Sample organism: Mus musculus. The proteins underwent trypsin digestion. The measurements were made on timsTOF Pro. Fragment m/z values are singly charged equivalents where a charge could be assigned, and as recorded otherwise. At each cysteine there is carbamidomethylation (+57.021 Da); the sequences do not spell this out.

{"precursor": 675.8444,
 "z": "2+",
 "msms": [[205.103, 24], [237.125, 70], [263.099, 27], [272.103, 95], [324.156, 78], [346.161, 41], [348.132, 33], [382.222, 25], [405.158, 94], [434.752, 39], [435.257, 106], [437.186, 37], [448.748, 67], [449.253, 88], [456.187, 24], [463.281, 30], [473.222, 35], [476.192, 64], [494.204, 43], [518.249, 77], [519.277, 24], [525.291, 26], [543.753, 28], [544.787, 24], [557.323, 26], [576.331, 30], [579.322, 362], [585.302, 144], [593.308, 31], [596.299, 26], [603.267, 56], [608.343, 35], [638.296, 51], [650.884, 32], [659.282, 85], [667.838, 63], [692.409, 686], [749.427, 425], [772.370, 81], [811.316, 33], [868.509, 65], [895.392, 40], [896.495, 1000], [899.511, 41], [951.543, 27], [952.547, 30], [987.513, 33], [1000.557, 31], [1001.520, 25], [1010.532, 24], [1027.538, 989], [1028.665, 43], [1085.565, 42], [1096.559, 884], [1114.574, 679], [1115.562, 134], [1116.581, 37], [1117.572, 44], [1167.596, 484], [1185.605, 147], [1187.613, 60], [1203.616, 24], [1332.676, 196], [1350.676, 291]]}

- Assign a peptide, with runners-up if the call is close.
  HNLK[+86.0368]LGFMSAF [90%]

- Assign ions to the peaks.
  y2 237.125
y3 324.156
y4-18 437.186
b7(2+) 448.748
b4 579.322
b10(2+) 593.308
y6 659.282
b5 692.409
b6 749.427
y7 772.370
b7 896.495
b8 1027.538
b9-18 1096.559
b9 1114.574
b10-18 1167.596
b10 1185.605

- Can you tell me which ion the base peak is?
  At m/z 896.495: b7, corresponding to the first 7 residues (HNLKLGF), charge 1+.